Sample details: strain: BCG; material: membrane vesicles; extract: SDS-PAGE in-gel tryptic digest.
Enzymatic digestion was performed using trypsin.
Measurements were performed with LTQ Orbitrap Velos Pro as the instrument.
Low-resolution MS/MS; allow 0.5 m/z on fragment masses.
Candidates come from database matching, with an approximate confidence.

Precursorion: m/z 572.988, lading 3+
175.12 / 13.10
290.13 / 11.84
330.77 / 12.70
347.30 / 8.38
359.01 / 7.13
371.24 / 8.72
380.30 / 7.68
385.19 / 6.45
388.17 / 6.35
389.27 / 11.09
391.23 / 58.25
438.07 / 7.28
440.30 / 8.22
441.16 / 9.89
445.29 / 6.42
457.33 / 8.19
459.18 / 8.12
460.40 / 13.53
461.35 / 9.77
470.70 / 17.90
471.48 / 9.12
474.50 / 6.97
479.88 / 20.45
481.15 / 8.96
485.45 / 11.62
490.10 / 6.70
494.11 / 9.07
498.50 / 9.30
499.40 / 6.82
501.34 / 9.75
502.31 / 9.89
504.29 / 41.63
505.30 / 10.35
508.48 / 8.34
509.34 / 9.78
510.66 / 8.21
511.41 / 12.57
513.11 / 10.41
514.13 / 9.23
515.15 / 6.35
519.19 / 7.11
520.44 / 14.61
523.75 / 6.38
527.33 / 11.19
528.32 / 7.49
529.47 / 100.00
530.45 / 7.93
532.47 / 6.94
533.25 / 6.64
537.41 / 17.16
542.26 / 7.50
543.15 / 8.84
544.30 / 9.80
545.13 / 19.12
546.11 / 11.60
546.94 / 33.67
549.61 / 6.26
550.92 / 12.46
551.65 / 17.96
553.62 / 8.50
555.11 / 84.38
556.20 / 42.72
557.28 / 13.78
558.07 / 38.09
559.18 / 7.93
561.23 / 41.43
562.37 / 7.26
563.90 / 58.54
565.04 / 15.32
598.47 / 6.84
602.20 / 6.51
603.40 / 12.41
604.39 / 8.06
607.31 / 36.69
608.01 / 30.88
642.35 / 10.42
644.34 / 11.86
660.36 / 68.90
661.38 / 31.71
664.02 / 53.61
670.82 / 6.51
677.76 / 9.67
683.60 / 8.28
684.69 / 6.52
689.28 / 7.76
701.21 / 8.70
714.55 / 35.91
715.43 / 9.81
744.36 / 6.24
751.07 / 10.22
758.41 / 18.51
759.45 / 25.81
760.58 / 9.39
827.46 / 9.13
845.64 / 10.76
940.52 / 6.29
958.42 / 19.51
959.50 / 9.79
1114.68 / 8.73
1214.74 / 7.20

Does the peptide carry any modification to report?
Nope.

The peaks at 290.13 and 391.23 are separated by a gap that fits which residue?
The gap comes to 101.10. The residue that fits is threonine (T), residue mass 101.05.

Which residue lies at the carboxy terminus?
It is arginine (R).

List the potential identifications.
TGSLTAINSLVGVLTDR 0.99

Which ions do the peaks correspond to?
mz,ion
529.47,b11^2
660.36,y6
391.23,y3
664.02,b14^2
504.29,y4
558.07,b12^2
607.31,b13^2
714.55,b15^2
661.38,y6 M+1
759.45,y7
479.88,b10^2
758.41,b8
537.41,y10^2
520.44,b11-18^2
460.40,b5
175.12,y1
330.77,y6^2
603.40,y5
644.34,b7
290.13,y2
642.35,y6-18
505.30,y4 M+1
760.58,y7 M+1
827.46,b9-18
1114.68,b12
598.47,b13-18^2
940.52,b10-18

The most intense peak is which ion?
The peak at m/z 529.47 is assigned to b11^2, which represents the first 11 residues (TGSLTAINSLV), charge 2+.

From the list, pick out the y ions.
y1, y2, y3, y4, y5, y6, y7 and y10.

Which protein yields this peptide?
Carboxypeptidase Rv3627c (Rv3627c, O06380), residues 409 to 425.